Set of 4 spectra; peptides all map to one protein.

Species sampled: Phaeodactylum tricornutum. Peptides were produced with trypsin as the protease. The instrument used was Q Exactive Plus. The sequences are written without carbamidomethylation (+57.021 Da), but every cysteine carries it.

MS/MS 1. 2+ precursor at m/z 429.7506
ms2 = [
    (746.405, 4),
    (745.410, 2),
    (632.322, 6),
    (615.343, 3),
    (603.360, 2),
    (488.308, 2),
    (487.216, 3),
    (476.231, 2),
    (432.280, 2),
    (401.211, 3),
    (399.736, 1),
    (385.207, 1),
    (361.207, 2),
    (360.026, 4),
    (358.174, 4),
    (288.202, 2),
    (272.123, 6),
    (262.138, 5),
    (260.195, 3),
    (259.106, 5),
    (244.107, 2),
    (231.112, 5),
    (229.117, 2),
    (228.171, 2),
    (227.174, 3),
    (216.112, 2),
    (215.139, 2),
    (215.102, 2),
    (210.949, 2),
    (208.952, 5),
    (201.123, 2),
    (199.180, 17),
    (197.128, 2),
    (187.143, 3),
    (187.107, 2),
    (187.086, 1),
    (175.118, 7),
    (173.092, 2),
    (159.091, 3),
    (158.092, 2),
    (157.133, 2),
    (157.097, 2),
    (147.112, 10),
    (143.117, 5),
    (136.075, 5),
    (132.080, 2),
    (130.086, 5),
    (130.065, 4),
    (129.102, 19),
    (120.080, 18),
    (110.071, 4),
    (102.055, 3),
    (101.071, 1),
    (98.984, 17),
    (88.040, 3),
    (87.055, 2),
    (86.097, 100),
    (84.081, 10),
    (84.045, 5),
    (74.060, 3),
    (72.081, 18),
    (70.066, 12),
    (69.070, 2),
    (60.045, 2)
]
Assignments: y1 +K at 147.112 | y2 +D at 262.138 | y3 +V at 361.207 | y4 +D at 476.231 | y6 +GV at 632.322 | y7 +L at 745.410 | b2 +LL at 227.174 | y1-H2O at 129.102 | y1-NH3 at 130.086 | a2 at 199.180 | int(GV) at 157.097 | int(VD-CO) at 187.107 | int(VD) at 215.102 | int(GVD) at 272.123 | int(LGVD) at 385.207 | V immonium at 72.081 | K-NH3 immonium at 84.081 | L/I immonium at 86.097 | D immonium at 88.040
Possible peptides:
1. LLGVDVDK (confident, 99%)

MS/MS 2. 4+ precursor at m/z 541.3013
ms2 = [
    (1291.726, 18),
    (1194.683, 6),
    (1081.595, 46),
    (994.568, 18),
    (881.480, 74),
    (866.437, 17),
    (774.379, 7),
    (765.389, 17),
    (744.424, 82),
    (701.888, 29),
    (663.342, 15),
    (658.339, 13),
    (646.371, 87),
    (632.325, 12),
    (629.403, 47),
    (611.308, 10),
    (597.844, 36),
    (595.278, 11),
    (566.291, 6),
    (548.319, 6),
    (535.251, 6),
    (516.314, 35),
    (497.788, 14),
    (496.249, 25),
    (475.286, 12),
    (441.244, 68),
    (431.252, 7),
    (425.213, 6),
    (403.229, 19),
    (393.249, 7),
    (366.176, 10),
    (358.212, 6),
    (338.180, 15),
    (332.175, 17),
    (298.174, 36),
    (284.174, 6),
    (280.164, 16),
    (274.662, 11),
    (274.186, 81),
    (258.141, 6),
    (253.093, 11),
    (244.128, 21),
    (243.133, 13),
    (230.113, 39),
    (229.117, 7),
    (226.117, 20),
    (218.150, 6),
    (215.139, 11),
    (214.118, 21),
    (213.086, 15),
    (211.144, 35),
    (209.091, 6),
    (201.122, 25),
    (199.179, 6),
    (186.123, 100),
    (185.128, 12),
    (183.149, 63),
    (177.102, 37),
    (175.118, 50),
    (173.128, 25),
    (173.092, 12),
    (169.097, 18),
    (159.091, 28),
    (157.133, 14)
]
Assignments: y1 +R at 175.118 | y2 +V at 274.186 | y3 +E at 403.229 | y4 +L at 516.314 | y5 +I at 629.403 | y6 +D at 744.424 | y7 +H at 881.480 | y7(2+) at 441.244 | y8 +L at 994.568 | y8(2+) at 497.788 | y10 +LS at 1194.683 | y10(2+) at 597.844 | y11 +P at 1291.726 | y11(2+) at 646.371 | y11(3+) at 431.252 | b2 +NV at 214.118 | b10 at 1081.595 | y12-H2O(2+) at 701.888 | b6-H2O at 611.308 | a2 at 186.123 | int(AL-CO) at 157.133 | int(TA) at 173.092 | int(LS-CO) at 173.128 | int(PL-CO) at 183.149 | int(AL) at 185.128 | int(LS) at 201.122 | int(PL) at 211.144 | int(LE-CO) at 215.139 | int(DI) at 229.117 | int(LE) at 243.133 | int(DK) at 244.128 | int(HD) at 253.093 | int(PLS-H2O) at 280.164 | int(PLS) at 298.174 | int(SLH) at 338.180 | int(LHD) at 366.176 | int(PLSLH) at 548.319 | int(PLSLHD) at 663.342
Possible peptides:
1. NVDKTALEPLSLHDILEVR (confident, 99%)

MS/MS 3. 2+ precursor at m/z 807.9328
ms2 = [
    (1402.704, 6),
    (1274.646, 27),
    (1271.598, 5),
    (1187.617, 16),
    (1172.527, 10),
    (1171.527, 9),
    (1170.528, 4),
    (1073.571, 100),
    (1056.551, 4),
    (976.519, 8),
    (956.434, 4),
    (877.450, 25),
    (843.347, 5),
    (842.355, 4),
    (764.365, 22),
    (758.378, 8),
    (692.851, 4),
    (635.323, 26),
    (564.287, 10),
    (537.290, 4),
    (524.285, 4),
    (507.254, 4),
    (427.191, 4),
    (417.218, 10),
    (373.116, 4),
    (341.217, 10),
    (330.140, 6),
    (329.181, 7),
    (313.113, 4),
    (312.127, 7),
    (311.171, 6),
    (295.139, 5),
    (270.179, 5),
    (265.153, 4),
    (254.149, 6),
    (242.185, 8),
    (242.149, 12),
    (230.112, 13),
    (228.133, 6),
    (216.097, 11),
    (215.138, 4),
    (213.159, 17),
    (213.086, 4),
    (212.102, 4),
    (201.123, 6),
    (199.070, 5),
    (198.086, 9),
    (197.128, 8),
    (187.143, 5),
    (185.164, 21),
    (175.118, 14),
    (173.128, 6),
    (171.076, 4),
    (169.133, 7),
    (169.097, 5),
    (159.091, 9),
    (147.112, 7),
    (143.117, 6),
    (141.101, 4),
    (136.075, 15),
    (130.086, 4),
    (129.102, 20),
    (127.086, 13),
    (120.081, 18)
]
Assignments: y1 +R at 175.118 | y4 +GNA at 417.218 | y5 +F at 564.287 | y6 +A at 635.323 | y7 +E at 764.365 | y8 +L at 877.450 | y9 +V at 976.519 | y10 +P at 1073.571 | y10(2+) at 537.290 | y11 +N at 1187.617 | y12 +S at 1274.646 | y13 +Q at 1402.704 | b2 +VL at 213.159 | b3 +Q at 341.217 | y10-NH3 at 1056.551 | y13-H2O(2+) at 692.851 | b5-H2O at 524.285 | a2 at 185.164 | int(PV-CO) at 169.133 | int(PV) at 197.128 | int(QS-H2O) at 198.086 | int(NP) at 212.102 | int(QS) at 216.097 | int(LQ) at 242.149 | int(NPV) at 311.171 | int(QSN-H2O) at 312.127 | int(LQS) at 329.181 | int(QSN) at 330.140 | int(QSNP) at 427.191 | F immonium at 120.081
Possible peptides:
1. VLQSNPVLEAFGNAR (confident, 99%)

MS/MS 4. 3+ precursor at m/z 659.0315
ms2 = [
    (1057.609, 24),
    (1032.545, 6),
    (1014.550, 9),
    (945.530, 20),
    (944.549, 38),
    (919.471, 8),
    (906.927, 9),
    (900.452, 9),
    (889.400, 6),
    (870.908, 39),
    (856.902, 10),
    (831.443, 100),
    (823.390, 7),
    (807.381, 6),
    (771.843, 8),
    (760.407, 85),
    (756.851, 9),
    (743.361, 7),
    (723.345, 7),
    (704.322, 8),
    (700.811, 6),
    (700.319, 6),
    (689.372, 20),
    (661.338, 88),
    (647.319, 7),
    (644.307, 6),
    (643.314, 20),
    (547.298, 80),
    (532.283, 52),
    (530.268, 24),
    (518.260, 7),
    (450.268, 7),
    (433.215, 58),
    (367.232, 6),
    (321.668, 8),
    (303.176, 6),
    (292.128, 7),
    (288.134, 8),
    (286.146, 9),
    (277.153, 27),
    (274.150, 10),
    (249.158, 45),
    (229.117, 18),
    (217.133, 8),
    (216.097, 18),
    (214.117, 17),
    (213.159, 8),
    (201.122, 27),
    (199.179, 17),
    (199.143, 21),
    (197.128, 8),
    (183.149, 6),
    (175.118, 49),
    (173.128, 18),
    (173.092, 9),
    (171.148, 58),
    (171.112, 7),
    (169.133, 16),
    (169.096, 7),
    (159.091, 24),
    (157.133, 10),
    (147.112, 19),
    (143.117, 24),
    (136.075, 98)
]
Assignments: y1 +R at 175.118 | y2 +Q at 303.176 | y4 +PF at 547.298 | y4(2+) at 274.150 | y5 +N at 661.338 | y6 +V at 760.407 | y7 +A at 831.443 | y9 +LI at 1057.609 | b2 +IY at 277.153 | y3-NH3 at 433.215 | y4-NH3 at 530.268 | y5-NH3 at 644.307 | b5-H2O at 647.319 | b8-H2O at 900.452 | a2 at 249.158 | int(AV-CO) at 143.117 | int(PV-CO) at 169.133 | int(AV) at 171.112 | int(PV) at 197.128 | int(VL) at 213.159 | int(VN) at 214.117 | int(TW) at 288.134 | int(GPVL) at 367.232 | Y immonium at 136.075 | W immonium at 159.091
Possible peptides:
1. IYTWTGPVLIAVNPFQR (confident, 99%)

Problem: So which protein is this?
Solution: Myosin D (C6JVY6).